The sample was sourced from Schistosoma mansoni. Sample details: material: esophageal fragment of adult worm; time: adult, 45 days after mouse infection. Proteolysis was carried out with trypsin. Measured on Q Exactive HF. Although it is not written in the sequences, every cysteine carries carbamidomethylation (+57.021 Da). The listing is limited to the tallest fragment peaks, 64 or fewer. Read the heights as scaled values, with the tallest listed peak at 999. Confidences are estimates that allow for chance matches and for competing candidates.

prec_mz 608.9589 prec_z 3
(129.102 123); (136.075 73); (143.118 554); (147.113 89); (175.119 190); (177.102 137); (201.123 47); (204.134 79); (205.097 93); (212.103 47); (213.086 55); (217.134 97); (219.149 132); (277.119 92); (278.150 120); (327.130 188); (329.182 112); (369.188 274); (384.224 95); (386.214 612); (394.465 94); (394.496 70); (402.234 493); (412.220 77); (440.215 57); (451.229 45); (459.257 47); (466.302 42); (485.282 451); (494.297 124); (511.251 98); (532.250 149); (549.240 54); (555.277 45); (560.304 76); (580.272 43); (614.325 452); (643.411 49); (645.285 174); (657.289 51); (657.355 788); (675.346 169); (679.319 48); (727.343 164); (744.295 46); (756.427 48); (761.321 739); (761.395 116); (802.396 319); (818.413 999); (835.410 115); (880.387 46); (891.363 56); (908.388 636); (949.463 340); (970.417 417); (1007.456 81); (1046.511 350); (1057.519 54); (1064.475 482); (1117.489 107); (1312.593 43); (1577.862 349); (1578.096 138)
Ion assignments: imm Y = 136.075, y1 = 175.119, internal GF-28 = 177.102, internal GF = 205.097, internal PN = 212.103, internal PD = 213.086, internal FE = 277.119, y3-17 = 369.188, y3 = 386.214, internal EVPN = 440.215, y4 = 485.282, internal DYRP = 532.250, b4 = 549.240, y5 = 614.325, b6-17 = 744.295, b6 = 761.321, y6 = 761.395, y7 = 818.413, a7 = 880.387, b7-17 = 891.363, b7 = 908.388, b8 = 1007.456, b9 = 1064.475
Candidates, best first:
- NDYRPDFVGFEVPNR [0.99]
Mods: none | Monoisotopic mass: 1823.8591 Da | Precursor error: -2.3 ppm | Intensity explained: 47% | Protein match: Hypoxanthine phosphoribosyltransferase (A0A3Q0KJY0)
Likely also present: VFNEFEEFR, charge 2, m/z 608.78; its peaks: y3 = 451.229, y4 = 580.272, y5 = 727.343, y8 = 1117.489